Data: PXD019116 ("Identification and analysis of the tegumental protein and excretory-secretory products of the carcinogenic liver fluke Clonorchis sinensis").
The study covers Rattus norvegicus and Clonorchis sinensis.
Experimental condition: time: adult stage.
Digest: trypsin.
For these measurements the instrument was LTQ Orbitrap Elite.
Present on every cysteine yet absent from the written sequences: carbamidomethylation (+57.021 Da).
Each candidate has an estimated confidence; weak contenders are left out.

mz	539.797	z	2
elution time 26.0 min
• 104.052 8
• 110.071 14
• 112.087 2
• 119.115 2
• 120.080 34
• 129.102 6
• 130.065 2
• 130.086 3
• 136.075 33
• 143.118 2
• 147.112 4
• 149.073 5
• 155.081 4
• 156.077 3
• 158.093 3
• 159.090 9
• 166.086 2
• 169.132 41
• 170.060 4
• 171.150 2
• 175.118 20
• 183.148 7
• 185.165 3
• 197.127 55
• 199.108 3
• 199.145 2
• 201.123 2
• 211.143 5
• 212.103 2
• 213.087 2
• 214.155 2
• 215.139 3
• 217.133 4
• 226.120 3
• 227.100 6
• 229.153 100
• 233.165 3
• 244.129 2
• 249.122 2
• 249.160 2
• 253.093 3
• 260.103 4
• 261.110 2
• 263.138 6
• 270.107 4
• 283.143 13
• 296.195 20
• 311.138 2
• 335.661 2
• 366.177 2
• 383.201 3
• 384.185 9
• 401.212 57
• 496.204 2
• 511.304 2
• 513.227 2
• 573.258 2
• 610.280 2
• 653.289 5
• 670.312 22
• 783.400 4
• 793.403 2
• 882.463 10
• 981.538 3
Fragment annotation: imm(R-NH3) at 112.087; int(PG) at 155.081; y1-NH3 at 158.093; a2 at 169.132; int(VV-CO) at 171.150; y1 at 175.118; int(IP-CO) at 183.148; b2 at 197.127; int(PE-CO) at 199.108; int(VV) at 199.145; int(IP) at 211.143; int(DP) at 213.087; int(PE) at 227.100; int(PGD) at 270.107; b3 at 296.195; y6^2+ at 335.661; y3-H2O at 383.201; y3-NH3 at 384.185; y3 at 401.212; int(PGDPE) at 496.204; y5 at 573.258; y6-NH3 at 653.289; y6 at 670.312; y7 at 783.400; y8 at 882.463; y9 at 981.538
Suggested sequence: PVVIPGDPER (prob. 99%)
PTMs: none
Explained intensity: 50%
Backbone bonds with an ion: 7 of 9
Observed mass: 1077.579 Da
Specificity: one end was not made by the enzyme